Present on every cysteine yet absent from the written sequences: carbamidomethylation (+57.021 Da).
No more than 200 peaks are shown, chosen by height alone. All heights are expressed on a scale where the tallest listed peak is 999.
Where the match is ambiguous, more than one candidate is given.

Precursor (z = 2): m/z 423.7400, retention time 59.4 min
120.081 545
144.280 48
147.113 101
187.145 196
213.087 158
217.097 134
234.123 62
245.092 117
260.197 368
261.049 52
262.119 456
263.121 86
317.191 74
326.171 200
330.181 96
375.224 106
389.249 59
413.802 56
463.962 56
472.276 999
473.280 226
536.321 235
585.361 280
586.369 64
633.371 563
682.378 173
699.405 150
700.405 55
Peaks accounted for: 147.11 = y1 +K; 260.20 = y2 +L; 375.22 = y3 +D; 472.28 = y4 +P; 585.36 = y5 +I; 699.41 = y6 +N; 262.12 = b2 +FN; 682.38 = y6-NH3; 245.09 = b2-NH3; 234.12 = a2; 213.09 = int. PD; 326.17 = int. IPD; 120.08 = imm(F); 263.12 = b2 M+1; 473.28 = y4 M+1; 586.37 = y5 M+1; 700.41 = y6 M+1
Best candidate: FNIPDLK
Confidence: near certain, 99%
PTMs: none; Elemental formula: C40H63N9O11; Calculated monoisotopic mass: 845.4647 Da; Precursor mass error: +0.9 ppm; Bonds covered: 6 of 6; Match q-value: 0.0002; Order not fixed by the main ion series: none

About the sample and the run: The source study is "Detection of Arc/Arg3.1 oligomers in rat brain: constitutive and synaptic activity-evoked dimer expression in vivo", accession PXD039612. The sample was prepared from Rattus norvegicus. The study asks whether Arc/Arg3.1 forms oligomers in mammalian brain, using in situ crosslinking, Arc immunoprecipitation and SDS-PAGE. Gel bands matching Arc monomer, dimer or oligomer sizes were excised and analysed by LC-MS/MS to confirm Arc in them. Dentate gyrus tissue after LTP induction in rats was compared with contralateral control tissue by immunoblotting. Proteolytic enzyme: trypsin. The mass spectrometer used was Orbitrap Exploris 480, with HCD as the fragmentation method.